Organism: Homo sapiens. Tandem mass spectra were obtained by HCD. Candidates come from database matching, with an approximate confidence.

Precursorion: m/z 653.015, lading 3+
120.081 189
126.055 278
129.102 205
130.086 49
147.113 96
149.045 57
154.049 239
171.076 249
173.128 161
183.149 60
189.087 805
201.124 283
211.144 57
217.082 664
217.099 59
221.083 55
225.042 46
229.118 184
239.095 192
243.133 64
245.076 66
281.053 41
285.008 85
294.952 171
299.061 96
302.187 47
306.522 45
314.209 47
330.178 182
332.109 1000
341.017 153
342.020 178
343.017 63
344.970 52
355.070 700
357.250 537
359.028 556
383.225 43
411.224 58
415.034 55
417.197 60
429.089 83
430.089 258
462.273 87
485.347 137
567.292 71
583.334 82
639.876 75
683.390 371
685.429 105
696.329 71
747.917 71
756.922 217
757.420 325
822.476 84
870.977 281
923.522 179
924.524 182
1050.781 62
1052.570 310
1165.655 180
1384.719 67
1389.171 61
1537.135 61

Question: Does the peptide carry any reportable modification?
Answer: No, there is none to report.

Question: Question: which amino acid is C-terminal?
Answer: Lysine (K)

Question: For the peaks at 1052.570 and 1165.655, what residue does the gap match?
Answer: A residue mass of 113.084, that of leucine or isoleucine (L/I), matches the observed gap of 113.085.

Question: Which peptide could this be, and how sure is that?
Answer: SEDLFSLIETHEAKPLK
P(correct): 99%

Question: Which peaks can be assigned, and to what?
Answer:
mz,ion
120.081,imm. F
129.102,y(1)-H2O+
130.086,y(1)-NH3+
147.113,y(1)+
173.128,int. SL-CO
183.149,int. PL-CO
189.087,a(2)+
201.124,int. SL
211.144,int. PL
217.082,b(2)+
229.118,int. DL
243.133,int. IE
245.076,int. ED
314.209,int. SLI
332.109,b(3)+
357.250,y(3)+
462.273,y(8)++
485.347,y(4)+
583.334,y(10)++
639.876,y(11)++
683.390,y(12)++
685.429,y(6)+
747.917,y(13)-H2O++
756.922,y(13)++
757.420,y(13)++ M+1
822.476,y(7)+
870.977,y(15)++
923.522,y(8)+
924.524,y(8)+ M+1
1052.570,y(9)+
1165.655,y(10)+

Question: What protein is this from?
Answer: Golgi reassembly-stacking protein 2 (GORASP2, Q9H8Y8), residues 146 to 162.

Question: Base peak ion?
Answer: The ion b(3)+ accounts for m/z 332.109: the first 3 residues (SED), charge 1+.

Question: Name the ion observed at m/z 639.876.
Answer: The peak at m/z 639.876 is assigned to y(11)++, which represents the last 11 residues (LIETHEAKPLK), charge 2+.